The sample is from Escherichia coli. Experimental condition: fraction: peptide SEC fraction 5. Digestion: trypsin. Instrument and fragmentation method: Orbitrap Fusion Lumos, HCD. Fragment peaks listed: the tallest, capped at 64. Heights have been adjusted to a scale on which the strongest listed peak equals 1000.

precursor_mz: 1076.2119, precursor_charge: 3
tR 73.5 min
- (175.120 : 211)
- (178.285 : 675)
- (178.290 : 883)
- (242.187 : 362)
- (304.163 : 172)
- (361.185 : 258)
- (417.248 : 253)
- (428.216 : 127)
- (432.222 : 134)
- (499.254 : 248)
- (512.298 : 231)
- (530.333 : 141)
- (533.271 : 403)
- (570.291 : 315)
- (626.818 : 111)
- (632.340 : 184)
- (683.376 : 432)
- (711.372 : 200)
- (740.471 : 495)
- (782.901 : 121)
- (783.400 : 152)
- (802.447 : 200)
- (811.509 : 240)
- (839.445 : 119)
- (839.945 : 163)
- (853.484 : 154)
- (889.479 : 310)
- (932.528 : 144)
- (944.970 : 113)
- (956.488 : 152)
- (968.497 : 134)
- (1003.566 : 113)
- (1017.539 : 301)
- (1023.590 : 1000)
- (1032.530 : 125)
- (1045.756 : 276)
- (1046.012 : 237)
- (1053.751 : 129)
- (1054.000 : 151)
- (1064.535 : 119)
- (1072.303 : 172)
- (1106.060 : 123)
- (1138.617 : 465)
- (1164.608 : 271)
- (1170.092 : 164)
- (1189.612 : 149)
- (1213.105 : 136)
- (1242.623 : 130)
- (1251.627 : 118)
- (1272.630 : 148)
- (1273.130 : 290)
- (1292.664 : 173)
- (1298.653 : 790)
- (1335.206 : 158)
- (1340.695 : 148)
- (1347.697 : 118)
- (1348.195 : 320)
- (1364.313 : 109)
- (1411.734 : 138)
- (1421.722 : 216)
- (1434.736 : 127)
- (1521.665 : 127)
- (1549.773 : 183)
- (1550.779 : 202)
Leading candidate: KHEIISEAEAE(+14.02)VAE(+14.02)IQEQFQSGLVTAGER (prob. 20%); else KHE(+14.02)IISEAEAEVAE(+14.02)IQEQFQSGLVTAGER (prob. 20%); else KHEIISE(+14.02)AEAEVAE(+14.02)IQEQFQSGLVTAGER (prob. 20%); else KHEIISEAE(+14.02)AEVAE(+14.02)IQEQFQSGLVTAGER (prob. 20%)
Positional isomers that this scan does not fully resolve.
Ion assignments (first sequence): 175.12 (y1); 304.16 (y2); 361.19 (y3); 432.22 (y4); 499.25 (IQEQ internal); 533.27 (y5); 632.34 (y6); 711.37 (b13^2+); 782.90 (b14^2+); 783.40 (b14^2+ 13C); 802.45 (y8); 839.45 (b15^2+); 839.95 (b15^2+ 13C); 889.48 (y9); 1017.54 (y10); 1164.61 (y11); 1213.11 (b21^2+); 1251.63 (b11); 1292.66 (y12); 1347.70 (b24^2+); 1348.20 (b24^2+ 13C); 1549.77 (y14); 1550.78 (y14 13C)